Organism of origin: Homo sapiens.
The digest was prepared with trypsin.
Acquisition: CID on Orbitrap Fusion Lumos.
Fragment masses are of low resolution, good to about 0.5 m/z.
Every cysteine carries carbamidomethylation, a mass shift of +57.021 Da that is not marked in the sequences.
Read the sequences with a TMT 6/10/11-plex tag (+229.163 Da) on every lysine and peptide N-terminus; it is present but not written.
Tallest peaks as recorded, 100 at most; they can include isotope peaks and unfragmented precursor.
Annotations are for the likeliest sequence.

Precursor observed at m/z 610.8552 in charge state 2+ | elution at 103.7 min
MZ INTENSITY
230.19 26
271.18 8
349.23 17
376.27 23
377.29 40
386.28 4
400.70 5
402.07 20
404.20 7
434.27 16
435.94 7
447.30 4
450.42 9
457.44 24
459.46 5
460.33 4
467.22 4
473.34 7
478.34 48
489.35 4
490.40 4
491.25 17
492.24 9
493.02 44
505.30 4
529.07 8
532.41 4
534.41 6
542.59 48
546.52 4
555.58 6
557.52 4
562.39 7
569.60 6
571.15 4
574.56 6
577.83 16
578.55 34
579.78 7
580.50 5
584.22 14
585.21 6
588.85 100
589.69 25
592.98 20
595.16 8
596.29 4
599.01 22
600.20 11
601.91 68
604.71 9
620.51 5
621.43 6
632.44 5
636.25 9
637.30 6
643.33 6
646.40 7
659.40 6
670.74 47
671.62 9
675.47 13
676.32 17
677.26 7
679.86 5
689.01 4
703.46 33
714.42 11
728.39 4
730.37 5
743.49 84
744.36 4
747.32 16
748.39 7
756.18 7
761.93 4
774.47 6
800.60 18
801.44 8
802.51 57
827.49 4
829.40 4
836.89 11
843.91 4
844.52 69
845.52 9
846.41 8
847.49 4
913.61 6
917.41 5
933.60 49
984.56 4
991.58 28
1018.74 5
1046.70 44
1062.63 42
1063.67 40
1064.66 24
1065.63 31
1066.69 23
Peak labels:
mz,ion
646.40,y6
743.49,y7
844.52,y8
377.29,b1
478.34,b2
632.44,b4
703.46,b5
802.51,b6
933.60,b7
1046.70,b8
271.18,y2-NH3
827.49,y8-NH3
349.23,a1
450.42,a2
675.47,a5
601.91,p-H2O++
744.36,y7 M+1
845.52,y8 M+1
Potential peptides:
  FTPGAVMLR (99%)
Chemical formula: C53[13C]4H94N13[15N]O13S; Monoisotopic mass: 1219.6950 Da; Precursor mass error: +0.7 ppm; Matched intensity: 35%; Bond coverage: 8 of 8; From protein: Zinc finger CCCH domain-containing protein 13 (ZC3H13, Q5T200); Position in protein: 1521-1529; Observed mass: 1219.696 Da